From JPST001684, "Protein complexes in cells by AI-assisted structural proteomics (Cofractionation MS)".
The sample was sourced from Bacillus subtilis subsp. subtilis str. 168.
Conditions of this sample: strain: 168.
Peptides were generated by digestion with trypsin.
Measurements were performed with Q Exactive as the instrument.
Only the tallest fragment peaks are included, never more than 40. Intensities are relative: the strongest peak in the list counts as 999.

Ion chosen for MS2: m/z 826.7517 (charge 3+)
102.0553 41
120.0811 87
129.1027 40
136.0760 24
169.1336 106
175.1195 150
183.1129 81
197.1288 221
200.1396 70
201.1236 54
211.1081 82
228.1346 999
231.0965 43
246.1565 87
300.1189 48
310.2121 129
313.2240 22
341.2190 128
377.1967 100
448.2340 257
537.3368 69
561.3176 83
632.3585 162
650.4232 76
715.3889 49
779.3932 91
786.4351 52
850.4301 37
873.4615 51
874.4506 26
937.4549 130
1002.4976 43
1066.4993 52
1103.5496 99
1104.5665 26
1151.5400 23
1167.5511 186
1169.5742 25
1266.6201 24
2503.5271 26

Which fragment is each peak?
102.0553	imm(E)
169.1336	internal PV-CO
175.1195	y1
183.1129	internal IS-H2O
197.1288	internal PV
200.1396	a2
201.1236	internal IS
211.1081	b2-NH3
228.1346	b2
231.0965	internal TE
246.1565	y2
310.2121	internal IPV
313.2240	a3
341.2190	b3
377.1967	y3
448.2340	y4
537.3368	b5
561.3176	y5
632.3585	y6
650.4232	b6
715.3889	y7-CH4SO
779.3932	y7
786.4351	y8-CH4SO
850.4301	y8
873.4615	y9-CH4SO
937.4549	y9
1066.4993	y10
1103.5496	y11-CH4SO
1167.5511	y11
1266.6201	y12

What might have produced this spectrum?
{"LNIPVISAGMDTVTESAM[Oxidation]AIAMAR": 0.99}

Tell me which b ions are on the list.
b2, b3, b5 and b6.